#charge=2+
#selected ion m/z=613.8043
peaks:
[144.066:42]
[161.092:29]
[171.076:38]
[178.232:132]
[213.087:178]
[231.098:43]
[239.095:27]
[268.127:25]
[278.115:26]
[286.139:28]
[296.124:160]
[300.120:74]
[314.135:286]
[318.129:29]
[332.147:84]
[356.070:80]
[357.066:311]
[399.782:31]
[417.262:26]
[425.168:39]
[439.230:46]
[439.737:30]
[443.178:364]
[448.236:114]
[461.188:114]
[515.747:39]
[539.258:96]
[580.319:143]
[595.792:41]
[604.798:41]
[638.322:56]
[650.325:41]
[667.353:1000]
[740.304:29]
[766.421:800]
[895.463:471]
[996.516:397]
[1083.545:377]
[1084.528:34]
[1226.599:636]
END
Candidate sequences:
1. (ac)-TSTEVSYNRK [secure]
Formula: C51H83N15O20
Monoisotopic mass: 1225.5939 Da
Precursor mass error: +0.1 ppm
Explained intensity: 81%
Protein: RNA helicase (LOC113505029, A0A7E5WRE0)
Observed mass: 1225.594 Da
Ion assignments:
- y4, 580.319
- y5, 667.353
- y6, 766.421
- y7, 895.463
- y7^2, 448.236
- y8, 996.516
- y9, 1083.545
- b1, 144.066
- b2, 231.098
- b3, 332.147
- b4, 461.188
- y5-17, 650.325
- y7-18^2, 439.230
- b2-18, 213.087
- b3-18, 314.135
- b4-18, 443.178
- parent-18^2, 604.798
- parent, 1226.599
- int YN, 278.115
- int STE-18, 300.120
- int STE, 318.129

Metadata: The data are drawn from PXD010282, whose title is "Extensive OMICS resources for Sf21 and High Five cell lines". The study covers Spodoptera frugiperda and Trichoplusia ni. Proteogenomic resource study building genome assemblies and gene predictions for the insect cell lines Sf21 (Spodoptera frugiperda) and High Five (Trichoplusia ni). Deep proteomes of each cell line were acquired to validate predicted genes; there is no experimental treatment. Sample conditions: strain: High Five; material: cells; extract: tryptic peptides, high pH reversed-phase prefractionated; method: MaxQuant Andromeda peak list, HCD FTMS. Cleavage enzyme: trypsin. These are deconvoluted peaks, so an ion of higher charge, the precursor included, can appear at its 1+ m/z.